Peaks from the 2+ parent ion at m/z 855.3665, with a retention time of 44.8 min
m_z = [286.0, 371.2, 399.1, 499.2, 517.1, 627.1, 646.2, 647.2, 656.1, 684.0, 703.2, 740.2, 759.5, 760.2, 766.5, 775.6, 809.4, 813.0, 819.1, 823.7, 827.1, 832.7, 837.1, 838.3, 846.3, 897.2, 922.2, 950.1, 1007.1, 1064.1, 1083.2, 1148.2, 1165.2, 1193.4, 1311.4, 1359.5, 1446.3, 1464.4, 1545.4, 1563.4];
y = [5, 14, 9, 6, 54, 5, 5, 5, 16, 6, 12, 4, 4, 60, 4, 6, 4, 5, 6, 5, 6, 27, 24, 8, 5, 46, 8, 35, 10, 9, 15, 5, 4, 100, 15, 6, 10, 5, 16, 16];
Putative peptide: C[Nethylmaleimide]GIC[Nethylmaleimide]GEHGGEPSSVK (confidence 99%)
Calculated monoisotopic mass: 1708.7185 Da
Intensity explained: 79%
Bonds covered: 10 of 14
Residues whose order the peaks leave open: C1-G2, P11-V14
Labelled peaks: 517.1 = y5, 646.2 = y6, 703.2 = y7, 760.2 = y8, 897.2 = y9, 1083.2 = y11, 1311.4 = y12, 286.0 = b2, 399.1 = b3, 627.1 = b4, 684.0 = b5, 813.0 = b6, 950.1 = b7, 1007.1 = b8, 1064.1 = b9, 1193.4 = b10, 1563.4 = b14, 499.2 = y5-H2O, 1359.5 = b12-H2O, 1446.3 = b13-H2O, 1545.4 = b14-H2O, 922.2 = a7, 1165.2 = a10, 656.1 = a5 or y12++, 846.3 = prec-H2O++

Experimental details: For digestion, trypsin was used. Acquisition details: instrument Orbitrap Fusion Lumos, fragmentation CID. Fragment m/z values are accurate only to about 0.5.